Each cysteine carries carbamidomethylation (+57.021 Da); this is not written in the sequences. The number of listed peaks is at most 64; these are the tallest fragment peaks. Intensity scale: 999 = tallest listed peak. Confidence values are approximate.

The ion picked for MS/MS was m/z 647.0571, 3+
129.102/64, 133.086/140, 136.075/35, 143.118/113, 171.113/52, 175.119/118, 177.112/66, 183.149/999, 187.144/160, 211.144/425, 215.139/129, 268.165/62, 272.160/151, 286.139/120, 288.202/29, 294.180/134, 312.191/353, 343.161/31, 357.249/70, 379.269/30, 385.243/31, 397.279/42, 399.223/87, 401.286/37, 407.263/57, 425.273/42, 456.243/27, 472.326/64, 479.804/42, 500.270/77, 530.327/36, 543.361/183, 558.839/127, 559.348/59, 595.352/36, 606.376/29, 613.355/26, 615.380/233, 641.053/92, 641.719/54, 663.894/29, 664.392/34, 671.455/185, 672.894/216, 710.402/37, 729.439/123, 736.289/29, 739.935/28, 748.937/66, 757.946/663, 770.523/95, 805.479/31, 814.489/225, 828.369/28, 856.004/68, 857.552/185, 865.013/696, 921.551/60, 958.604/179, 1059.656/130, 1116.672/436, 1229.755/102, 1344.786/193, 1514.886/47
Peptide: PITLGIDLGTTSVKAALLR [0.99]
Modified residues: none; Theoretical neutral mass: 1938.1514 Da; Mass error: -1.0 ppm; Share of listed intensity explained: 90%; From protein: Sedoheptulokinase (SHPK, Q9UHJ6); Order not shown by the fragments: none
Peak assignments: {"143.118": "internal LG-CO", "171.113": "internal LG", "175.119": "y1", "183.149": "a2", "187.144": "internal IT-CO", "211.144": "b2", "215.139": "internal IT", "272.160": "internal TLG", "286.139": "internal GID", "288.202": "y2", "294.180": "b3-H2O", "312.191": "b3", "385.243": "internal ITLG", "397.279": "a4", "399.223": "internal LGID", "401.286": "y3", "407.263": "b4-H2O", "425.273": "b4", "472.326": "y4", "479.804": "y9²⁺", "530.327": "y10²⁺", "543.361": "y5", "558.839": "y11²⁺", "606.376": "y12-H2O²⁺", "615.380": "y12²⁺", "641.053": "prec-H2O³⁺", "663.894": "y13-H2O²⁺", "664.392": "y13-H2O²⁺ M+1", "671.455": "y6", "672.894": "y13²⁺", "710.402": "b7", "729.439": "y14²⁺", "748.937": "y15-H2O²⁺", "757.946": "y15²⁺", "770.523": "y7", "805.479": "b8-H2O", "814.489": "y16²⁺", "856.004": "y17-H2O²⁺", "857.552": "y8", "865.013": "y17²⁺", "921.551": "y18²⁺", "958.604": "y9", "1059.656": "y10", "1116.672": "y11", "1229.755": "y12", "1344.786": "y13", "1514.886": "y15"}

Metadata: Derived from Homo sapiens. The protease used was trypsin. Ion dissociation was performed by HCD.